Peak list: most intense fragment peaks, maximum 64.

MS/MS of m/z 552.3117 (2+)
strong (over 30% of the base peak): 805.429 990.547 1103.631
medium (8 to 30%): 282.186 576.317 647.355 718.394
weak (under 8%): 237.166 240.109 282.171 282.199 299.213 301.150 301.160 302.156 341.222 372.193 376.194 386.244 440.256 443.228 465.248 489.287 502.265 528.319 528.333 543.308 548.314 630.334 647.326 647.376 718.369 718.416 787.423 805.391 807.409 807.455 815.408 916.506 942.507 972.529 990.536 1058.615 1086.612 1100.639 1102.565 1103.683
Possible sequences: {"LK[Carbamidomethyl]SAASLNSR": "likely", "[Carbamidomethyl]-LKSAASLNSR": "unlikely"}
The site of the modification is ambiguous.
Protein: Serine protease 1 (PRSS1, P00760) | Protein positions: 113-122 | Species: Bos taurus
Peak labels, assuming the first: 805.429 = y8+, 1103.631 = prec+, 718.394 = y7+, 647.355 = y6+, 576.317 = y5+, 282.186 = b2-NH3+, 386.244 = b3+, 543.308 = prec-H2O++, 528.319 = b5+, 787.423 = y8-H2O+, 299.213 = b2+, 489.287 = y4+, 990.536 = y9+, 972.529 = y9-H2O+, 630.334 = y6-NH3+, 376.194 = y3+, 440.256 = b4-NH3+

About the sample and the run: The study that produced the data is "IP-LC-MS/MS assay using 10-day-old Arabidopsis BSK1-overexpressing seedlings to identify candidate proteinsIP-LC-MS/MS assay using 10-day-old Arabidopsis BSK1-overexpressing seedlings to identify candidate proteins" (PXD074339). Sample source (organism): Arabidopsis thaliana. The sample: material: seedlings; time: 10 days; extract: anti-GFP immunoprecipitation. The digestion used trypsin. Run on timsTOF Pro, fragmented with CID.